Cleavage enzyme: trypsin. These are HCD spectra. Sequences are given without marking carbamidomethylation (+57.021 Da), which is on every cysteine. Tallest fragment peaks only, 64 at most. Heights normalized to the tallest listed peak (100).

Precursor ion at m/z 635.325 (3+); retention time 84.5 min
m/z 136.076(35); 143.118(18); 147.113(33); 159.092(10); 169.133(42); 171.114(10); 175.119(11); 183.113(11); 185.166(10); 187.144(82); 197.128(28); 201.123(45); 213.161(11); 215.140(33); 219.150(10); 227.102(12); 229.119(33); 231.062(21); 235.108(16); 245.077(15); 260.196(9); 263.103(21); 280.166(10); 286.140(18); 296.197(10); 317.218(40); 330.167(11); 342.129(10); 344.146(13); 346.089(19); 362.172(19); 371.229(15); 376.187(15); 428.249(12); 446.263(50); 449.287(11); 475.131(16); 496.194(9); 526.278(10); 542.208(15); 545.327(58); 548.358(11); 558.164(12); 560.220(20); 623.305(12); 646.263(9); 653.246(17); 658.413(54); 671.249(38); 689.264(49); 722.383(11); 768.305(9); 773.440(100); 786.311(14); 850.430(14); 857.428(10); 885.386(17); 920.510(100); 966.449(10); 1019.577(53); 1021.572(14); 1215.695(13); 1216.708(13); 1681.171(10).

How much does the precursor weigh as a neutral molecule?
The calculation (m/z − 1.00728) × 3 returns 1902.953 Da.

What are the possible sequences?
TLDDDEPVVFDIVEGLK, 0.99

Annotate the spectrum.
147.113 [y1], 260.196 [y2], 317.218 [y3], 446.263 [y4], 545.327 [y5], 658.413 [y6], 773.440 [y7], 920.510 [y8], 1019.577 [y9], 1215.695 [y11], 215.140 [b2], 330.167 [b3], 560.220 [b5], 689.264 [b6], 786.311 [b7], 885.386 [b8], 428.249 [y4-H2O], 197.128 [b2-H2O], 542.208 [b5-H2O], 671.249 [b6-H2O], 768.305 [b7-H2O], 966.449 [b9-H2O], 187.144 [a2], 143.118 [internal-GL-CO], 171.114 [internal-GL], 185.166 [internal-IV-CO], 201.123 [internal-LD-CO], 213.161 [internal-IV], 227.102 [internal-EP], 229.119 [internal-LD], 231.062 [internal-DD], 235.108 [internal-FD-CO], 245.077 [internal-DE], 263.103 [internal-FD], 286.140 [internal-VEG], 296.197 [internal-PVV], 342.129 [internal-DEP], 344.146 [internal-LDD], 346.089 [internal-DDD], 362.172 [internal-VFD], 376.187 [internal-FDI], 475.131 [internal-DDDE], 1216.708 [y11+i]

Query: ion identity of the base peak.
Peak at m/z 773.440, assigned y7: the last 7 residues (DIVEGLK), charge 1+.

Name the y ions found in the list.
y1, y2, y3, y4, y5, y6, y7, y8, y9 and y11.